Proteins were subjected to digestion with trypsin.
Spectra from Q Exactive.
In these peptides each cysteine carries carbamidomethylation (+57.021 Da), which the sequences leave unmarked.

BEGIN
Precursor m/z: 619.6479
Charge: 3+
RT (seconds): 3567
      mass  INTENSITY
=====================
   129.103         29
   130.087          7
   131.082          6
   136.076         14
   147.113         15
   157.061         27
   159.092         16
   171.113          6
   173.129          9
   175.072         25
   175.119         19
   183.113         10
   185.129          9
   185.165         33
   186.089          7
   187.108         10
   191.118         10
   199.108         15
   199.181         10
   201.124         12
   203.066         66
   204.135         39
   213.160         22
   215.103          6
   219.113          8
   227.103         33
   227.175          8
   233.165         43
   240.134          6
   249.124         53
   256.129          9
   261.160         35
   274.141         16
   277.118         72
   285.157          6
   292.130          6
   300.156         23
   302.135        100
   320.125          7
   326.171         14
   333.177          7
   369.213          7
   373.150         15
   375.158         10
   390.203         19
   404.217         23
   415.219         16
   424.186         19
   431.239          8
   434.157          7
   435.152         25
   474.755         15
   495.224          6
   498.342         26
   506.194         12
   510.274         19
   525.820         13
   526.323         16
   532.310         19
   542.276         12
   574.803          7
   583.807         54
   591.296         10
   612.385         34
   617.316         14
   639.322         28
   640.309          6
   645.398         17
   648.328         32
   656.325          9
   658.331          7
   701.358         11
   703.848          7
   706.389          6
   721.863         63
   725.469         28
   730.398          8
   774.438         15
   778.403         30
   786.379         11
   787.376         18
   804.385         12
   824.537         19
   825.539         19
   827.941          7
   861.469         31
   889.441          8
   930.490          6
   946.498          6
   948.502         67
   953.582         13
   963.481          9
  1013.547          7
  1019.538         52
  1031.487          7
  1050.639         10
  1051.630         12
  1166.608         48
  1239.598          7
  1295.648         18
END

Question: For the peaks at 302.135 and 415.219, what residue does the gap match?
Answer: The spacing comes out at 113.084. That corresponds to leucine or isoleucine (L/I), residue mass 113.084.

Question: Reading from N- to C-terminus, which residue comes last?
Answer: That is lysine (K).

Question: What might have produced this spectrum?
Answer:
#1 SDVLFEFASSELKAEGK | 0.99

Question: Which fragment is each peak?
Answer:
b(3)	302.135
FE internal	277.118
y(9)	948.502
b(2)	203.066
y(13)(2+)	721.863
y(11)(2+)	583.807
FE-CO internal	249.124
y(10)	1019.538
y(11)	1166.608
LF-CO internal	233.165
y(2)	204.135
LF internal	261.160
VL-CO internal	185.165
y(12)(2+)	648.328
y(8)	861.469
y(14)(2+)	778.403
y(1)-H2O	129.103
y(12)-H2O(2+)	639.322
a(2)	175.072
y(4)	404.217
VL internal	213.160
FEF internal	424.186
y(5)	532.310
LFE internal	390.203
y(10)(2+)	510.274
y(12)	1295.648
y(6)	645.398
a(3)	274.141
b(4)	415.219
y(9)(2+)	474.755
y(7)	774.438
y(1)	147.113
y(2)-NH3	187.108
FA-CO internal	191.118
ASSE internal	375.158
FA internal	219.113
y(8)(2+)	431.239
y(1)-NH3	130.087
y(3)	333.177
y(15)(2+)	827.941
y(11)-H2O(2+)	574.803
FEFA internal	495.224
y(9)-H2O	930.490
DV internal	215.103

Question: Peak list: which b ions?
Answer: b2, b3 and b4.

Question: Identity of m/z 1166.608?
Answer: The ion observed at m/z 1166.608 is y(11). It represents the last 11 residues (FASSELKAEGK), charge 1+.

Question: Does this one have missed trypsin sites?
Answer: Count: 1. Location: after K13.